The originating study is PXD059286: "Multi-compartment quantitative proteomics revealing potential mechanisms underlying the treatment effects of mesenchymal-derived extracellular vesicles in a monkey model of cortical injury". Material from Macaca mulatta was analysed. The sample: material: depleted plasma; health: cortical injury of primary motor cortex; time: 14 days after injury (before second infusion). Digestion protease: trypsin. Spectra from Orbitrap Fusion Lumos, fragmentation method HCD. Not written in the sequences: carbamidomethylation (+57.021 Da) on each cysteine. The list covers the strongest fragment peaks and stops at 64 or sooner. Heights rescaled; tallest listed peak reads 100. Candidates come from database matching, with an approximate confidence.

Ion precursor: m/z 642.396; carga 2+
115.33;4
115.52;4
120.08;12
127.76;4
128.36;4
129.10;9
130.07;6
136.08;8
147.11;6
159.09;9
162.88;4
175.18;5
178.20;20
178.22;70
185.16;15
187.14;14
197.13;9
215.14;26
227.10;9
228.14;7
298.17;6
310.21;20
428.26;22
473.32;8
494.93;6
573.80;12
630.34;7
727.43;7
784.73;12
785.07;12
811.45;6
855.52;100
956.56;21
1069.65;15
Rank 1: LTLTPWVGLRK
Reliability: confident, 99%
Also possible: nothing close
Modifications: none | Monoisotopic mass: 1282.7761 Da | Bonds covered: 5 of 10 | Observed mass: 1282.777 Da
Fragment assignments:
115.33;4 ?
115.52;4 ?
120.08;12 ?
127.76;4 ?
128.36;4 ?
129.10;9 y1-H2O
130.07;6 ?
136.08;8 ?
147.11;6 y1
159.09;9 W immonium
162.88;4 ?
175.18;5 ?
178.20;20 ?
178.22;70 ?
185.16;15 ?
187.14;14 a2
197.13;9 b2-H2O
215.14;26 b2
227.10;9 ?
228.14;7 ?
298.17;6 ?
310.21;20 b3-H2O
428.26;22 y7 2+
473.32;8 y4
494.93;6 ?
573.80;12 ?
630.34;7 ?
727.43;7 ?
784.73;12 ?
785.07;12 ?
811.45;6 ?
855.52;100 y7
956.56;21 y8
1069.65;15 y9